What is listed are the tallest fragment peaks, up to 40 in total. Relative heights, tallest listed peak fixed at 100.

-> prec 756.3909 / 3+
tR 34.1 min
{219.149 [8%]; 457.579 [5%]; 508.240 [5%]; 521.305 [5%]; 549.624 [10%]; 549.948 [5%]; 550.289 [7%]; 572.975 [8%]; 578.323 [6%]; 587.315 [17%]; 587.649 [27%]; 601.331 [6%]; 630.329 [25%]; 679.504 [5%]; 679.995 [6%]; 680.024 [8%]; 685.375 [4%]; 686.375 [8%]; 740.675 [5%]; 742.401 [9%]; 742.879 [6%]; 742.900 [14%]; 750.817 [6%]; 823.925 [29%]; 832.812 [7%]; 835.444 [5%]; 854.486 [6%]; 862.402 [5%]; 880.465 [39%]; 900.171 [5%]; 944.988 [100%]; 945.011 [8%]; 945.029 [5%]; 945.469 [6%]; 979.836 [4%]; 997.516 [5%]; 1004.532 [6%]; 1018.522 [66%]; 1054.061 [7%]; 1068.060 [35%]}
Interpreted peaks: y4 (508.240), b11++ (601.331), b13++ +PA (685.375), b14++ +N (742.401), b15++ +Y (823.925), b16++ +I (880.465), b17++ +E (944.988), b18++ +F (1018.522), b19++ +V (1068.060), b14++ isotope (742.900)
Candidates, best first:
#1 TVQRTGRTGMLPANYIEFVN (fairly high)
Chemical formula: C99H159N29O30S
Cleavages seen: 8 of 19
From protein: LIM zinc-binding domain-containing Nebulette (Nebl, Q9DC07)
Protein positions: 251-270
Organism: Mus musculus
Measured neutral mass: 2266.151 Da
Order not shown by the fragments: T1-L11, P12-A13

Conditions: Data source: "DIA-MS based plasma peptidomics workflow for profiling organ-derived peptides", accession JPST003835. Species of origin: Mus musculus. Experimental condition: material: hippocampus; extract: endogenous peptide extract. Sample preparation did not include digestion with a protease. Measurements were performed with timsTOF HT as the instrument.